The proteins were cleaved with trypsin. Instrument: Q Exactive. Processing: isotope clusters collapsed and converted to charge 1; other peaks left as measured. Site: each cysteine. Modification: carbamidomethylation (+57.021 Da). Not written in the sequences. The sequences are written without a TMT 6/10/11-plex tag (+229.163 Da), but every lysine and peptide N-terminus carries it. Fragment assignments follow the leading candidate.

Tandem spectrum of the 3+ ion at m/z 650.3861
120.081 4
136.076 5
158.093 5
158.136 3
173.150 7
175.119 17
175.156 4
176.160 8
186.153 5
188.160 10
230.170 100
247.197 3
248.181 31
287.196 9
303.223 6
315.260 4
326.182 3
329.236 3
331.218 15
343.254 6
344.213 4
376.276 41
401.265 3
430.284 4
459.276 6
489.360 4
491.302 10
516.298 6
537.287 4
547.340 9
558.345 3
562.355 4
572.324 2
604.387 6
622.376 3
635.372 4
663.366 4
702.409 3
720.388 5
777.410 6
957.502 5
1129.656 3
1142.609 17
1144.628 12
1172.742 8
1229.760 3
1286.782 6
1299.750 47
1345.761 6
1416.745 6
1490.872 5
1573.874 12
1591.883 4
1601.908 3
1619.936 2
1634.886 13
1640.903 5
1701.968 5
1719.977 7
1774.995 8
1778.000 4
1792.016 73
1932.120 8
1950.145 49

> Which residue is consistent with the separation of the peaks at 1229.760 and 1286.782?
Gap: 57.022 | Match: glycine (G) | Residue mass: 57.021

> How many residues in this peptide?
The peptide has 12 residues.

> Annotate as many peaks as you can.
whole tag 230.170, y1 376.276, b1 331.218, b11 1573.874, y6 1172.742, b3 516.298, a1 303.223, b9 1345.761, y8 1286.782, b2 459.276, y3 604.387, b6 777.410, y10 1490.872, b5 720.388, immonium F 120.081, a4 635.372, b4 663.366, y7 1229.760, y11-NH3 1601.908

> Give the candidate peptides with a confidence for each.
TQGFGGPNKVEK (99%)

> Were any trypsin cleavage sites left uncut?
1 found, after K9.

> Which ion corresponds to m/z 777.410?
That peak, m/z 777.410, is b6: the first 6 residues (TQGFGG), charge 1+.

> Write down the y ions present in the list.
y1, y3, y6, y7, y8 and y10.